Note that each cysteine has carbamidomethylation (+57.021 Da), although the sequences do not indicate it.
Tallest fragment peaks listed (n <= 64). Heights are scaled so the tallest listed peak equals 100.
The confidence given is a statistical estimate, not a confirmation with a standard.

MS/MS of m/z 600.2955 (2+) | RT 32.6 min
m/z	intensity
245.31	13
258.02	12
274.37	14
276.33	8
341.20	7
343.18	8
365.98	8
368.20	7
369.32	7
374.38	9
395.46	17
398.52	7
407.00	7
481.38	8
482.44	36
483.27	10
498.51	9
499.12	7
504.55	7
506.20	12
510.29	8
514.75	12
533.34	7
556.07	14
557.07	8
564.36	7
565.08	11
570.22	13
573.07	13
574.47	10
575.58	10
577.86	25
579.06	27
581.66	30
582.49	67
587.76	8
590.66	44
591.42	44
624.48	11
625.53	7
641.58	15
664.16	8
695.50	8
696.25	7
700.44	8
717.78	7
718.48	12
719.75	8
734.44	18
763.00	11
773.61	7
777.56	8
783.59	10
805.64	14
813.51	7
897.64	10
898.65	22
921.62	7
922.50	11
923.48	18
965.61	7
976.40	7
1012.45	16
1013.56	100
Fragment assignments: 395.46 (y3 +TLR(+6.02)), 482.44 (y4 +S), 581.66 (y5 +V), 783.59 (y7 +SD), 898.65 (y8 +D), 1013.56 (y9 +D), 718.48 (b7), 805.64 (b8 +S), 276.33 (y2-H2O), 700.44 (b7-H2O), 274.37 (a3), 777.56 (a8), 483.27 (y4 iso1)
Peptide matches:
- SVDDSDVSTLR(+6.02), confident, 99%
Monoisotopic mass: 1198.5773 Da
Precursor error: -0.7 ppm
Bonds covered: 6 of 10
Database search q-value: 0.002
Species: Saccharomyces cerevisiae
Measured neutral mass: 1198.576 Da

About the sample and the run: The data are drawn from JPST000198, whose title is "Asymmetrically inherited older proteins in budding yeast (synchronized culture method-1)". Sample origin: Saccharomyces cerevisiae. Experimental condition: material: mother cells; treatment: alpha-factor synchronization; time: one cell cycle after G1 release; fraction: fraction 1. Proteins were cut into peptides with trypsin. These spectra were measured on LTQ Orbitrap. Low-resolution MS/MS; allow 0.5 m/z on fragment masses.